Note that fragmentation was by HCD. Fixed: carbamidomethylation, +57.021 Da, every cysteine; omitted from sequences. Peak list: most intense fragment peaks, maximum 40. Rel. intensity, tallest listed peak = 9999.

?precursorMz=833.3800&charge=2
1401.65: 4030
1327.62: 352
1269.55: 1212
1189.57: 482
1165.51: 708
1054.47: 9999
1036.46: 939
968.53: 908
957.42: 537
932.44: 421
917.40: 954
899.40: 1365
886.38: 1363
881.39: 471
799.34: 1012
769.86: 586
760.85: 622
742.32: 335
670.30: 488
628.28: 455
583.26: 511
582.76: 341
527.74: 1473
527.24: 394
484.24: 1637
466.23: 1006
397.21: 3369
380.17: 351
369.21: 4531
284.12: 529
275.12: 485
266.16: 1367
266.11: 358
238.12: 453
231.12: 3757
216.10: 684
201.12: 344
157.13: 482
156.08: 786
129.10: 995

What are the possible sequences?
(-17.03)-QTAISQPASGNTFSHH, probability 99%

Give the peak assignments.
156.08 y1; 201.12 internal IS; 216.10 internal SQ; 266.11 b3-H2O; 275.12 y2-H2O; 284.12 b3; 369.21 a4; 380.17 y3; 397.21 b4; 466.23 b5-H2O; 484.24 b5; 527.24 y4; 527.74 y10^2; 582.76 y11-H2O^2; 583.26 y11-NH3^2; 628.28 y5; 742.32 y6; 799.34 y7; 886.38 y8; 957.42 y9; 1036.46 y10-H2O; 1054.47 y10; 1165.51 y11-NH3; 1269.55 y12

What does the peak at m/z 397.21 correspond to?
Identity of m/z 397.21: b4 - the first 4 residues (QTAI), charge 1+.